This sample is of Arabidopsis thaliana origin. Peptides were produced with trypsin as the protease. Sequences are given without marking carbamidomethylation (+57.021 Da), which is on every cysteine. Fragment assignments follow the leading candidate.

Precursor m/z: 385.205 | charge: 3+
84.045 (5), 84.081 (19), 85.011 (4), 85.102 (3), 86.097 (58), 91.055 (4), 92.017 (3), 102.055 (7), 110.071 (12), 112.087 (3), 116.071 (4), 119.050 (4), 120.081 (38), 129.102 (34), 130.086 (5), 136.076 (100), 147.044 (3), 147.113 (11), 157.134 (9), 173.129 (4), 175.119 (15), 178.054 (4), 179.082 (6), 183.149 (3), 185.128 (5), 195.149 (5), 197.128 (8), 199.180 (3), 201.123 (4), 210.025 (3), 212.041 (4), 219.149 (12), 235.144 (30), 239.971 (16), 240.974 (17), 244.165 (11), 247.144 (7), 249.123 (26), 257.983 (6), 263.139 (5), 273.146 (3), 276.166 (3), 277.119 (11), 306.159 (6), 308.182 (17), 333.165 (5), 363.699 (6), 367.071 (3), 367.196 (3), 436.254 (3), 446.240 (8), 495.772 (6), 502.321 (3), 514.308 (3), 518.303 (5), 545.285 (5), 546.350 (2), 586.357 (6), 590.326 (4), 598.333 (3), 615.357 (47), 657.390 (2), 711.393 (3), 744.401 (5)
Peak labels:
* 136.076 = imm(Y)
* 615.357 = y5
* 120.081 = imm(F)
* 235.144 = a2
* 249.123 = FE-CO internal
* 84.081 = imm(K-NH3)
* 308.182 = y5^2+
* 219.149 = VF-CO internal
* 277.119 = FE internal
* 446.240 = y7^2+
* 102.055 = y1-H2O
* 247.144 = VF internal
* 363.699 = y6-H2O^2+
* 495.772 = y8^2+
* 518.303 = y4
* 744.401 = y6
* 84.045 = imm(E-H2O)
* 263.139 = b2
* 598.333 = y5-NH3
* 276.166 = y2
* 112.087 = imm(R-NH3)
Candidate: YVFEPNKRT
Confidence in the match: high
Modifications: none
Formula: C53H80N14O15
Explained intensity: 53%
Cleavages seen: 6 of 8
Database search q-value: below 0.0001
Neutral mass: 1152.593 Da